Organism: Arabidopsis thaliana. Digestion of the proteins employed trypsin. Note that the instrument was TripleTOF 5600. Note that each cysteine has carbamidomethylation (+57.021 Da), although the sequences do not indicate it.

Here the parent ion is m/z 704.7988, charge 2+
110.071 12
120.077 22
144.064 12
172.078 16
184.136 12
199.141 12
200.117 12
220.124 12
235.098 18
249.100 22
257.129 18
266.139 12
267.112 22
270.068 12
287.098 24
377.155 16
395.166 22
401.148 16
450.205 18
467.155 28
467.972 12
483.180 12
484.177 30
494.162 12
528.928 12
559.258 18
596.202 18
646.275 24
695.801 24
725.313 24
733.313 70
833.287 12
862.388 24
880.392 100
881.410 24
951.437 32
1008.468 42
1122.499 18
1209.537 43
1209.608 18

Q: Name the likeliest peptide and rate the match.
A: NGDNGAFSSFQQH
Assignment confidence: 99%

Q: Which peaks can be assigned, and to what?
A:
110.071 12 imm H
120.077 22 ?
144.064 12 ?
172.078 16 ?
184.136 12 ?
199.141 12 ?
200.117 12 ?
220.124 12 ?
235.098 18 ?
249.100 22 ?
257.129 18 ?
266.139 12 ?
267.112 22 y2-NH3
270.068 12 b3-NH3
287.098 24 b3
377.155 16 ?
395.166 22 y3-NH3
401.148 16 b4
450.205 18 ?
467.155 28 ?
467.972 12 ?
483.180 12 ?
484.177 30 ?
494.162 12 ?
528.928 12 ?
559.258 18 y4
596.202 18 ?
646.275 24 ?
695.801 24 parent-H2O 2+
725.313 24 ?
733.313 70 y6
833.287 12 ?
862.388 24 y7-H2O
880.392 100 y7
881.410 24 ?
951.437 32 y8
1008.468 42 y9
1122.499 18 y10
1209.537 43 ?
1209.608 18 ?

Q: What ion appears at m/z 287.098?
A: The signal at m/z 287.098 corresponds to b3, namely the first 3 residues (NGD), charge 1+.

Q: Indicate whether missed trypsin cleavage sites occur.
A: No missed cleavages.